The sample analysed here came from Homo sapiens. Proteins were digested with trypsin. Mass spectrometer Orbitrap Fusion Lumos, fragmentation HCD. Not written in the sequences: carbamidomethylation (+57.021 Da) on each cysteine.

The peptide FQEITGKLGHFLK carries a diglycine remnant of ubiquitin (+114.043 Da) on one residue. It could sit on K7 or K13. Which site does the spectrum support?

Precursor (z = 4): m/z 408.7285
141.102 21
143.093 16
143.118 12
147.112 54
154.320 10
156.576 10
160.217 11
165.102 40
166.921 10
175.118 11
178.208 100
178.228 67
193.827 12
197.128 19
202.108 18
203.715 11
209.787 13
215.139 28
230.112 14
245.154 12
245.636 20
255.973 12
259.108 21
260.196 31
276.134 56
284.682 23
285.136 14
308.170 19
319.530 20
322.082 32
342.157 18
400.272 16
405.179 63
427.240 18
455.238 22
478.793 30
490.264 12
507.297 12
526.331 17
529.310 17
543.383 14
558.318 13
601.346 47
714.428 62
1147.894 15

The answer is K7, corresponding to FQEITGK[+114.0429]LGHFLK. y(1) at 147.112, y(5) at 601.346 and y(6) at 714.428 can be matched with the modification on K7, but not with it on K13.

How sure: 99%
Identified fragments: y(1) (147.112) | b(2)-NH3 (259.108) | y(2) (260.196) | b(2) (276.134) | LGH internal (308.170) | y(7)³⁺ (319.530) | GHF internal (342.157) | b(3) (405.179) | LGHF internal (455.238) | y(7)²⁺ (478.793) | y(8)²⁺ (507.297) | y(5) (601.346) | y(6) (714.428)